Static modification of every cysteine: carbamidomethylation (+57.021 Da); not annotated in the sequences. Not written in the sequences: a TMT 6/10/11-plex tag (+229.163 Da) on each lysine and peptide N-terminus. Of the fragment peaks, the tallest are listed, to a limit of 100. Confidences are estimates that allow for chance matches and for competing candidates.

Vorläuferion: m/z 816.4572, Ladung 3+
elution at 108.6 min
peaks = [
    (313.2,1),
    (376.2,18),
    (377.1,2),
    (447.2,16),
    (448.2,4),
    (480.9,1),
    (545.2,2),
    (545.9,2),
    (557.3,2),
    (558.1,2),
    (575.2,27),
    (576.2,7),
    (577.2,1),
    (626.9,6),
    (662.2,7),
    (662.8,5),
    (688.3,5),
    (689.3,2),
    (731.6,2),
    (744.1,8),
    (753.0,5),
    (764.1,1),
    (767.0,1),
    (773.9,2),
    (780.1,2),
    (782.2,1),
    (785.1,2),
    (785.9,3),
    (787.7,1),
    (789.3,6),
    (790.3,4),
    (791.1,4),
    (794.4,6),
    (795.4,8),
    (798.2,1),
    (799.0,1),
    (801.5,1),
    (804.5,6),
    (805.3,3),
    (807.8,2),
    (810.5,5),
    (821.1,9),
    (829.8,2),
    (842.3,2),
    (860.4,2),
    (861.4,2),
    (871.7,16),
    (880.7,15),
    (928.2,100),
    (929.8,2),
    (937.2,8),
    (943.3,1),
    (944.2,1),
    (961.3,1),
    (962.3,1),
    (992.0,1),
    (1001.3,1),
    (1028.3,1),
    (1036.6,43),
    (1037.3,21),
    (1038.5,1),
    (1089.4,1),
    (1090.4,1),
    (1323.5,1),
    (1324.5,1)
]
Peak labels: 376.2 is y1 +K; 447.2 is y2 +A; 575.2 is y3 +Q; 688.3 is y4 +L; 789.3 is y5 +T; 860.4 is y6 +A; 545.2 is b7++; 626.9 is b8++ +Y; 662.2 is b9++ +A; 794.4 is b11++ +YT; 880.7 is b13++ +AT; 1036.6 is b16++ +LQA; 821.1 is b12-H2O++; 871.7 is b13-H2O++; 928.2 is b14-H2O++; 744.1 is b10++ or y11++; 810.5 is p-H2O+++; 377.1 is y1 13C; 448.2 is y2 13C; 576.2 is y3 13C; 689.3 is y4 13C; 790.3 is y5 13C
Shortlist:
- TFQQILEYAYTATLQAK, probability 0.99
Modifications: only the fixed ones
Calculated mass: 2446.3514 Da
Mass error: -0.6 ppm
Explained intensity: 74%
Bonds covered: 9 of 16
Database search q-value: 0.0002
From protein: Zinc finger and BTB domain containing 16 (Zbtb16, Q3UQ17)
Residues: 79-95
Taxon: Mus musculus
Measured neutral mass: 2446.350 Da
Order taken from the database: T1-E7, Y10-T11

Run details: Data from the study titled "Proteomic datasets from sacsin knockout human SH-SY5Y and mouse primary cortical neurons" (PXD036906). Species: Mus musculus. Digestion protease: trypsin. Fragmentation type: CID. Low-resolution MS/MS; allow 0.5 m/z on fragment masses.